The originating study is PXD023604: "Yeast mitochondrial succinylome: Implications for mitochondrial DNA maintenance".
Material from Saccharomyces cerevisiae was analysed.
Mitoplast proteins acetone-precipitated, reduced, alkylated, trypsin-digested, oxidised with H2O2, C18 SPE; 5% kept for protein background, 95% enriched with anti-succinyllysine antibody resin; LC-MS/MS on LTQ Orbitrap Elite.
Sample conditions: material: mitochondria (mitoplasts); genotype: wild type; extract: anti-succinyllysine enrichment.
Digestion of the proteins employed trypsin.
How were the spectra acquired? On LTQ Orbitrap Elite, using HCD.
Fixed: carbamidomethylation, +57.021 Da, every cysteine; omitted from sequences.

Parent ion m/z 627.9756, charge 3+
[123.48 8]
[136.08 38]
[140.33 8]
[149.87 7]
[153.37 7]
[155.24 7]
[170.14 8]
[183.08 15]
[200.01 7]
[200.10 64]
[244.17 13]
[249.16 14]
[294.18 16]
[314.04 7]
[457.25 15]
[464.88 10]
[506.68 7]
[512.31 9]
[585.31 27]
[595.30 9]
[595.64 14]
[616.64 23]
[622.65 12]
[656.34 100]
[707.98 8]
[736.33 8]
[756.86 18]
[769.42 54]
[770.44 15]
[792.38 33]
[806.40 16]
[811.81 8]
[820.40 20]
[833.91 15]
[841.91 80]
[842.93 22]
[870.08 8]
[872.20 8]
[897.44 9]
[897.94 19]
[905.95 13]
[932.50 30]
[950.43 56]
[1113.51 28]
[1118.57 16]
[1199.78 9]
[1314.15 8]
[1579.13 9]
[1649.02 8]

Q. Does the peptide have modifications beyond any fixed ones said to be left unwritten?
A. Modifications to report: none.

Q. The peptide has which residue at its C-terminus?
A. K (lysine).

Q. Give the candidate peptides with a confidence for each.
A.
1) AQVAHQEGEYLAQYFK (very strong)

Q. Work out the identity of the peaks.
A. 656.34 y5, 841.91 y14^2, 200.10 b2, 950.43 b9, 769.42 y6, 136.08 imm. Y, 792.38 y13^2, 932.50 y7, 1113.51 b10, 585.31 y4, 756.86 y12^2, 1118.57 y9, 294.18 y2, 183.08 b2-17, 457.25 y3, 905.95 y15^2, 897.44 y15-17^2